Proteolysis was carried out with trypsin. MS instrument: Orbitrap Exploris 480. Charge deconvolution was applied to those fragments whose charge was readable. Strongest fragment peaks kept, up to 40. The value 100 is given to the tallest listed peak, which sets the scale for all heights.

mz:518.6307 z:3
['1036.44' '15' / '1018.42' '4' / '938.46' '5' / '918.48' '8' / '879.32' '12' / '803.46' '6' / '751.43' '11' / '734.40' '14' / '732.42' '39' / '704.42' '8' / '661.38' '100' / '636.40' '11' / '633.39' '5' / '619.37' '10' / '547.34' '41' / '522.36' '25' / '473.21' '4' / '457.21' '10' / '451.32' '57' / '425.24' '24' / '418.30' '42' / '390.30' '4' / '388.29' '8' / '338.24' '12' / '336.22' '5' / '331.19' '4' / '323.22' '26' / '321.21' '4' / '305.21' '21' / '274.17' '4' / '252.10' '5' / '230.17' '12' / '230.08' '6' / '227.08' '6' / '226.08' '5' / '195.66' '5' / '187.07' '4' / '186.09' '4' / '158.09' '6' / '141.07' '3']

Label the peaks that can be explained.
451.32 (y1 +K[TMTpro]), 522.36 (y2 +A), 636.40 (y3 +N), 751.43 (y4 +D), 418.30 (b1 +[TMTpro]-L), 547.34 (b2 +E), 661.38 (b3 +N), 732.42 (b4 +A), 803.46 (b5 +A), 918.48 (b6 +D), 619.37 (y3-NH3), 734.40 (y4-NH3), 390.30 (a1), 633.39 (a3), 704.42 (a4), 158.09 (internal NA-CO), 186.09 (internal NA), 187.07 (internal AD), 230.08 (internal DN), 305.21 (cleaved tag)

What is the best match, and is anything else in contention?
[TMTpro]-LENAADNAK[TMTpro] (secure)